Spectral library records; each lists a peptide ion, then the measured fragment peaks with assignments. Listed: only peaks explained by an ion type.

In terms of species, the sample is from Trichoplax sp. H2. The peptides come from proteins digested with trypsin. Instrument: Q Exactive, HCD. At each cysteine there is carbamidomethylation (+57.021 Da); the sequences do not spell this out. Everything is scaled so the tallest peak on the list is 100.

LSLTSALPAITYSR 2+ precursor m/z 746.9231
136.076:22 immonium Y
173.128:5 a2
175.118:14 y1
201.123:17 b2
215.139:8 internal LT
272.159:6 internal SAL
284.160:7 internal SLT-H2O
296.196:15 b3-H2O
302.170:4 internal SLT
415.256:4 b4
526.258:6 y4
555.310:17 b6-H2O
690.391:3 y13 2+
807.436:100 y7
920.506:17 y8
991.544:18 y9
1078.587:21 y10
1179.625:15 y11
Match confidence: confident, 99%

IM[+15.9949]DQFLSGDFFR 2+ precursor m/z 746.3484
120.081:88 immonium F
175.119:100 y1
261.125:42 b2
376.151:20 b3
469.257:15 y3
728.332:55 y6
841.413:58 y7
988.486:57 y8
1116.529:40 y9
1231.557:54 y10
Match confidence: confident, 99%

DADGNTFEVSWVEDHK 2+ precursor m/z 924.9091
159.076:20 a2
187.072:14 b2
216.097:14 internal NT
266.160:19 y2-H2O
284.170:62 y2
399.197:22 y3
528.242:27 y4
900.411:100 y7
999.479:21 y8
1128.535:68 y9
1275.593:26 y10
Match confidence: confident, 99%